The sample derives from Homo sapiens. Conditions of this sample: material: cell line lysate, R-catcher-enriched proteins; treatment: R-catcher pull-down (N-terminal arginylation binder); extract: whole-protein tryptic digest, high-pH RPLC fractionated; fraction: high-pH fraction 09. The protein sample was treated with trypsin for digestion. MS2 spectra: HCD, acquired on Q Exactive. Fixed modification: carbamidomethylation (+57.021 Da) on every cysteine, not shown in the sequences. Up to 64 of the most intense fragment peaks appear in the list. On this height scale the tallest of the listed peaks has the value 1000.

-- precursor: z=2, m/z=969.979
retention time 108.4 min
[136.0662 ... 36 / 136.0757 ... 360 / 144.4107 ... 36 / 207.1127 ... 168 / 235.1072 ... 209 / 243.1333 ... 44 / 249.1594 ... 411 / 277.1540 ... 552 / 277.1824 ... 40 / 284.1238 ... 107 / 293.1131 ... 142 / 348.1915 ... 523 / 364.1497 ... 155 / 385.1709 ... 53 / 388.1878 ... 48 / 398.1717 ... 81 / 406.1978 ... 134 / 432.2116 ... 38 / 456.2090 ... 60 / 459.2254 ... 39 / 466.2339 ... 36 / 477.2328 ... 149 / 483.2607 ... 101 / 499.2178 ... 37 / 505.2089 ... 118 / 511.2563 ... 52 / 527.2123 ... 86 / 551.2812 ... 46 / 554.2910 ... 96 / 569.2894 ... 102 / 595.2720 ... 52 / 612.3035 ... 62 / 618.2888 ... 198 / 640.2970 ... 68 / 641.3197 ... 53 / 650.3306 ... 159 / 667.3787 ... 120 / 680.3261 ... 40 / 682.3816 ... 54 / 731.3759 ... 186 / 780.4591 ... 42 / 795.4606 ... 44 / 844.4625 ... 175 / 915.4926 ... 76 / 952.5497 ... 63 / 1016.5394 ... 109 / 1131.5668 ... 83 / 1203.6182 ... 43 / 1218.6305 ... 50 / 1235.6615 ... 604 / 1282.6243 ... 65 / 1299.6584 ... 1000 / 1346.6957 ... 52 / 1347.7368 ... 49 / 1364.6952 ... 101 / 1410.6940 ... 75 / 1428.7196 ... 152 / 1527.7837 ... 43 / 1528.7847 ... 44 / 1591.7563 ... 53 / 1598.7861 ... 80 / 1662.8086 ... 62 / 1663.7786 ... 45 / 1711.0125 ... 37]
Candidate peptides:
  LYAYEPADTALLLD(-h2o)NM(ox)K (confidence 85%)
Mods: dehydration on D14 and oxidation on M16
Chemical formula: C88H135N19O28S
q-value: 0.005
Source protein: Anterior gradient protein 2 homolog (AGR2, O95994)
What each peak is:
136.08 Y immonium
207.11 int(YA-CO)
235.11 int(YA)
249.16 a2
277.15 b2
284.12 int(PAD)
293.11 int(YE)
348.19 b3
364.15 int(AYE)
385.17 int(PADT)
398.17 int(YAY)
456.21 int(PADTA)
483.26 a4
505.21 y4
511.26 b4
527.21 int(YAYE)
554.29 y5-CH4SO
569.29 int(PADTAL)
612.30 a5
618.29 y5
640.30 b5
641.32 y12-H2O^2
650.33 y12^2
667.38 y6-CH4SO
731.38 y6
780.46 y7-CH4SO
844.46 y7
915.49 y8
952.55 y9-CH4SO
1016.54 y9
1131.57 y10
1235.66 y12-CH4SO
1282.62 y12-NH3
1299.66 y12
1364.70 y13-CH4SO
1410.69 y13-H2O
1428.72 y13
1591.76 y14
1662.81 y15